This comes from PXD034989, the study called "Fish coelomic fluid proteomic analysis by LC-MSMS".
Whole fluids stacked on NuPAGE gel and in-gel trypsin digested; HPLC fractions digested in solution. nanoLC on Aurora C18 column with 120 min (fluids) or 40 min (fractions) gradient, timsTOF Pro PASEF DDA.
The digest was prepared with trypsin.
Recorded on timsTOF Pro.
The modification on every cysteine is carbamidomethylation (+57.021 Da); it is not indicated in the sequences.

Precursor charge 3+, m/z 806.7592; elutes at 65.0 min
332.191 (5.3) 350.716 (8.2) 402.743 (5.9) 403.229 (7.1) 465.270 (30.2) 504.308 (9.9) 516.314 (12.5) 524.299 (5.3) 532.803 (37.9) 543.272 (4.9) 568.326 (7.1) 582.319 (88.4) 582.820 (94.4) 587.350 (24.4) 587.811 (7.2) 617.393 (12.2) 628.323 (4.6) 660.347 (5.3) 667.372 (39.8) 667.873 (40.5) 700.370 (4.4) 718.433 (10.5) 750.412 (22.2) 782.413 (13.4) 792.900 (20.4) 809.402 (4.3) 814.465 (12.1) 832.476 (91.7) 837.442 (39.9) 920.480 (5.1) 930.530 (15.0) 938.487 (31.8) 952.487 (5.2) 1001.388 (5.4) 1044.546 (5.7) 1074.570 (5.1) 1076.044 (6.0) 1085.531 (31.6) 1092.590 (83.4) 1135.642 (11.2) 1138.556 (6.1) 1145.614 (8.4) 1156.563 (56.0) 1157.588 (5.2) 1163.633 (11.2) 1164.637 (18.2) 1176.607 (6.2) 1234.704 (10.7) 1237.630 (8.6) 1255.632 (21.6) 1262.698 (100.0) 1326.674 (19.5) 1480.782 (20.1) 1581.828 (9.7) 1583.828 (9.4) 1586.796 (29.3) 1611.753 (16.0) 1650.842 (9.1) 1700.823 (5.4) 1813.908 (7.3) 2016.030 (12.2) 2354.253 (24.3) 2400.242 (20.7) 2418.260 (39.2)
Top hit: RLPHLTNPYAVAM[+15.9949]TSYALANAK (prob. 99%)
Modified residues: oxidation on M13
Chemical formula: C108H172N30O31S
Calculated mass: 2417.2526 Da
Precursor mass error: +1.3 ppm
Intensity explained: 83%
Bonds covered: 16 of 21
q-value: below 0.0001
Protein match: Complement C3 (A0A674B3H0)
Location: 1289-1310
Order taken from the database: R1-H4, N20-K22
Fragment matches:
332.191 → y3
403.229 → y4
516.314 → y5
587.350 → y6
750.412 → y7
837.442 → y8
938.487 → y9
1085.531 → y10
543.272 → y10²⁺
1156.563 → y11
1255.632 → y12
628.323 → y12²⁺
1326.674 → y13
1586.796 → y15
1700.823 → y16
504.308 → b4
617.393 → b5
718.433 → b6
832.476 → b7
465.270 → b8²⁺
1092.590 → b9
1163.633 → b10
582.319 → b10²⁺
1262.698 → b11
667.372 → b12²⁺
1480.782 → b13
1581.828 → b14
2016.030 → b18
920.480 → y9-H2O
1138.556 → y11-H2O
1237.630 → y12-H2O
350.716 → b6-H2O²⁺
814.465 → b7-H2O
1074.570 → b9-H2O
1145.614 → b10-H2O
782.413 → b14-H2O²⁺
1650.842 → b15-H2O
1813.908 → b16-H2O
1135.642 → a10
1234.704 → a11
2418.260 → precursor
660.347 → int(PHLTNP)
582.820 → b10²⁺ 13C
667.873 → b12²⁺ 13C